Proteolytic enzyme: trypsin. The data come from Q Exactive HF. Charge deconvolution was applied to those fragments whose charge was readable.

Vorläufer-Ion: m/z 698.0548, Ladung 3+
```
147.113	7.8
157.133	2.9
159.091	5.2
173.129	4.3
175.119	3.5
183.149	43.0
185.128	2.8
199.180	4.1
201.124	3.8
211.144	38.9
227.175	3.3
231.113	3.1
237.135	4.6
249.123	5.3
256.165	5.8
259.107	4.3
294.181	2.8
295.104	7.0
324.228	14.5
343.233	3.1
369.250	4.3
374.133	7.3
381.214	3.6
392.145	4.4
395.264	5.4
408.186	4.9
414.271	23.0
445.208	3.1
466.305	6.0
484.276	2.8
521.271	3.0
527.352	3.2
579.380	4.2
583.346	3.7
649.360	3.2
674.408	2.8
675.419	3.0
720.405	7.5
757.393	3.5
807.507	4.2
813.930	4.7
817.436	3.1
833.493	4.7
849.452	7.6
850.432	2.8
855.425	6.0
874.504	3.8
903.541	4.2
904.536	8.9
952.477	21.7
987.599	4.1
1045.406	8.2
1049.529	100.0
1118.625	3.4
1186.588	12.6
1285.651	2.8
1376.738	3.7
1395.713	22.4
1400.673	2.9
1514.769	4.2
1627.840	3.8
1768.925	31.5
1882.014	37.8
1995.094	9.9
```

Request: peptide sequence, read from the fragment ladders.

The precursor sits at m/z 698.0548 with charge 3+, so the neutral mass is 2091.143 Da.

Beginning at water plus a proton (19.018), read the y ions from the C-terminus:
y1 147.113: +128.095 = K
y2 294.181: +147.068 = F
y3 381.214: +87.033 = S
y 855.425: +474.211 = residues not identified by this step
y 952.477: +97.052 = P
y 1049.529: +97.052 = P
y 1186.588: +137.059 = H
y 1285.651: +99.063 = V
y 1400.673: +115.022 = D
y 1768.925: +368.252 = residues not identified by this step
y 1882.014: +113.089 = L/I
y 1995.094: +113.080 = L/I
Last y ion to whole peptide (MH+): 97.06 = P

From a start of one proton (1.007), the b ions read from the N-terminal end:
b2 211.144: +210.137 = a gap that could be L/I + P
b3 324.228: +113.084 = L/I
b4 395.264: +71.036 = A
b5 466.305: +71.041 = A
b6 579.380: +113.075 = L/I

b 579.380 plus y 1400.673 differs from the neutral mass plus two protons by 113.10 = L/I

Together the steps give PLLAALLDVHPP[474.211]SFK, with each open stretch written as its mass. Mass does not tell L from I, so L stands for either.

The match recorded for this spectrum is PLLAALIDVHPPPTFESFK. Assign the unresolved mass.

PTFE weighs 474.211, for the gap of 474.211.
Whole peptide: calculated 2091.140 Da, measured 2091.143.

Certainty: 99%
Interpreted peaks: 147.113 = y1, 157.133 = internal-LA-CO, 183.149 = a2, 185.128 = internal-LA, 199.180 = internal-LL-CO, 211.144 = b2, 227.175 = internal-LL, 231.113 = internal-TF-H2O, 237.135 = internal-VH, 249.123 = internal-TF, 256.165 = internal-LAA, 294.181 = y2, 324.228 = b3, 369.250 = internal-LLAA, 381.214 = y3, 395.264 = b4, 466.305 = b5, 579.380 = b6, 757.393 = y13^2+, 813.930 = y14^2+, 849.452 = y15^2+, 855.425 = y7, 952.477 = y8, 1049.529 = y9, 1186.588 = y10, 1285.651 = y11, 1400.673 = y12, 1768.925 = y16, 1882.014 = y17, 1995.094 = y18